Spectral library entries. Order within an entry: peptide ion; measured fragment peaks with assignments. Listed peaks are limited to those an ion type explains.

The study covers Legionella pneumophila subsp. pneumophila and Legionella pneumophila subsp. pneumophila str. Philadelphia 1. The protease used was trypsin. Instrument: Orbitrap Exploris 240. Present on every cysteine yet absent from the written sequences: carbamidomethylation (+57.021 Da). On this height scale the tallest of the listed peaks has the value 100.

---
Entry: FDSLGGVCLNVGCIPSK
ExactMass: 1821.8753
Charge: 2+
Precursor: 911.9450
ms2:
  120.08: 24  # imm. F
  129.10: 5  # y1-H2O
  133.04: 4  # imm. C(cam)
  147.11: 10  # y1
  173.13: 9  # SL-CO internal
  185.09: 3  # PS internal
  201.12: 4  # SL internal
  203.07: 3  # DS internal
  214.12: 3  # NV internal
  228.13: 4  # LN internal
  234.14: 12  # y2
  235.11: 6  # a2
  263.10: 33  # b2
  313.19: 7  # y3-H2O
  315.17: 3  # SLGG internal
  331.20: 100  # y3
  332.12: 30  # b3-H2O
  350.13: 43  # b3
  388.16: 7  # CLN internal
  431.17: 3  # NVGC internal
  444.28: 14  # y4
  445.21: 5  # b4-H2O
  487.23: 8  # VCLN internal
  574.28: 4  # y10++
  577.26: 4  # b6
  604.31: 6  # y5
  643.33: 3  # y6-H2O
  648.33: 7  # a7
  658.32: 5  # b7-H2O
  661.33: 42  # y6
  676.33: 5  # b7
  760.40: 15  # y7
  874.44: 30  # y8
  987.53: 19  # y9
  1130.53: 4  # y10-NH3
  1147.56: 57  # y10
  1162.56: 3  # b11
  1246.63: 11  # y11
  1303.65: 22  # y12
  1360.67: 53  # y13
  1473.75: 3  # y14
Probability: 99%